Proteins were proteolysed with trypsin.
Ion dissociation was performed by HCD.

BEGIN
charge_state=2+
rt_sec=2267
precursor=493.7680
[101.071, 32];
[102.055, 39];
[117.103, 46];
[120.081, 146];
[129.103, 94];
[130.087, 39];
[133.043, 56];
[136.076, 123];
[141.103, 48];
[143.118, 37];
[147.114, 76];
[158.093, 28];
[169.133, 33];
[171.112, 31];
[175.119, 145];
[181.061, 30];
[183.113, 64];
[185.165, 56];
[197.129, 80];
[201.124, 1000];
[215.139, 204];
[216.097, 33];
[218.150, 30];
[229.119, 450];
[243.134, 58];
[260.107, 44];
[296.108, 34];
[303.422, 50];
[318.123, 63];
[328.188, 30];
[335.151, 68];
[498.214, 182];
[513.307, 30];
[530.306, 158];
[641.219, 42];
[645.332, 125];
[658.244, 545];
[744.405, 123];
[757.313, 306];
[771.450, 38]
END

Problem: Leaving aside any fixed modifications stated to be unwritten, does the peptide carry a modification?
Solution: No, there is none to report.

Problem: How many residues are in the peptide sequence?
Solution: 9 residues in total.

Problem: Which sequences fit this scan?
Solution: EIVDGLNAR
Estimated confidence: 99%

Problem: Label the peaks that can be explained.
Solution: a1 = 102.055, y1-NH3 = 158.093, y1 = 175.119, a2 = 215.139, b2 = 243.134, y5 = 530.306, y6 = 645.332, y7 = 744.405

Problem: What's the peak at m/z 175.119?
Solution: m/z 175.119 is identified as y1, representing the last residue (R), charge 1+.

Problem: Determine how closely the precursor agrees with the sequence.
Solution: The calculated m/z is 493.7669, so the error is +2.2 ppm.